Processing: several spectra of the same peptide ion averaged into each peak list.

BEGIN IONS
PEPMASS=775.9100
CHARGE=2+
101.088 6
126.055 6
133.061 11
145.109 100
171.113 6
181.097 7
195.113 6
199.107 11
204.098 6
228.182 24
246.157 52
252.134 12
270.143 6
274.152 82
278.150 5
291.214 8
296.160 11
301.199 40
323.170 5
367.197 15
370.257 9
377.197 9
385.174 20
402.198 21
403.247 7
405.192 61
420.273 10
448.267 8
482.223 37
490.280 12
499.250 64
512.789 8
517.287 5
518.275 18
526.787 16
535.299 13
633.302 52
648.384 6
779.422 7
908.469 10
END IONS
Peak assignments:
m/z 133.061: y1 +N
m/z 204.098: y2 +A
m/z 402.198: y4 +PT
m/z 499.250: y5 +P
m/z 274.152: b1 +(+144.10)-E
m/z 405.192: b2 +M
m/z 518.275: b3 +I
m/z 633.302: b4 +D
m/z 526.787: b6++ +FK(+144.10)
m/z 385.174: y4-NH3
m/z 482.223: y5-NH3
m/z 246.157: a1
m/z 377.197: a2
m/z 490.280: a3
m/z 171.113: int PT-CO
m/z 181.097: int PT-H2O
m/z 195.113: int PP
m/z 199.107: int PT
m/z 252.134: int PTA-H2O
m/z 270.143: int PTA
m/z 278.150: int PPT-H2O
m/z 296.160: int PPT
m/z 367.197: int PPTA
m/z 370.257: int K(+144.10)P
m/z 420.273: int FK(+144.10)
m/z 535.299: int DFK(+144.10)
m/z 648.384: int IDFK(+144.10)
m/z 145.109: cleaved tag
Peptide call: (+144.10)-EMIDFK(+144.10)PPTAN - 99%
Formula: C64[13C]6H111N15[15N]2O20S; Theoretical neutral mass: 1549.8054 Da; Explained intensity: 84%; Order not shown by the fragments: F5-K6, P8-T9

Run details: Taxonomy: Arabidopsis thaliana. How were the ions fragmented? By HCD.